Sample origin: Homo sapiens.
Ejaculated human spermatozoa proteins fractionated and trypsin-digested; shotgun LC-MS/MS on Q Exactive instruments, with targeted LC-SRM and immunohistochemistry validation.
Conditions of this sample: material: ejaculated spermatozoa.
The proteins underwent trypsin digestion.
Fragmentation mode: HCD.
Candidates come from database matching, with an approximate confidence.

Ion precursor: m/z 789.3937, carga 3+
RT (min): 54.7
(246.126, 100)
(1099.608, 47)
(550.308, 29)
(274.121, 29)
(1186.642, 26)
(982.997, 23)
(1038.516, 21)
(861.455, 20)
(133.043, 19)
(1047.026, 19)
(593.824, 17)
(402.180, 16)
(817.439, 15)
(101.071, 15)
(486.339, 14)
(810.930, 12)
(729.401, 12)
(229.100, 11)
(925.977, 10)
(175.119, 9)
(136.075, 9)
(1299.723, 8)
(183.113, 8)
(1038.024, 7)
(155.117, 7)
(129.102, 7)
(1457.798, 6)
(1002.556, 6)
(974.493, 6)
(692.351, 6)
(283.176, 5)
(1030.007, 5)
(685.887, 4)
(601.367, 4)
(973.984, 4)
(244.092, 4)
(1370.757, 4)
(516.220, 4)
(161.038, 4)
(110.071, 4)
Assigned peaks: y1 175.12, y4 486.34, y5 601.37, y7 817.44, y9 1002.56, y10 1099.61, y10 2+ 550.31, y11 1186.64, y11 2+ 593.82, y12 1299.72, y13 1370.76, y13 2+ 685.89, y14 1457.80, y14 2+ 729.40, y15 2+ 810.93, y16 2+ 861.46, y17 2+ 925.98, y18 2+ 983.00, y19 2+ 1047.03, b2 274.12, b3 402.18, b4 516.22, y18-H2O 2+ 973.98, y18-NH3 2+ 974.49, y19-H2O 2+ 1038.02, y19-NH3 2+ 1038.52, a1 133.04, a2 246.13, internal-NE 244.09, internal-PGK 283.18, imm. Q 101.07, imm. Y 136.08
Likeliest peptide: C(cam)LQNETYSALSPGKSEDVVLR (confidence 0.99)
Mods: carbamidomethylation on C1; Theoretical neutral mass: 2365.1584 Da; Precursor error: +0.4 ppm; Bonds covered: 15 of 20; Precursor neutral mass: 2365.159 Da; Residues whose order the peaks leave open: C1-L2, G13-K14, S15-E16, V18-L20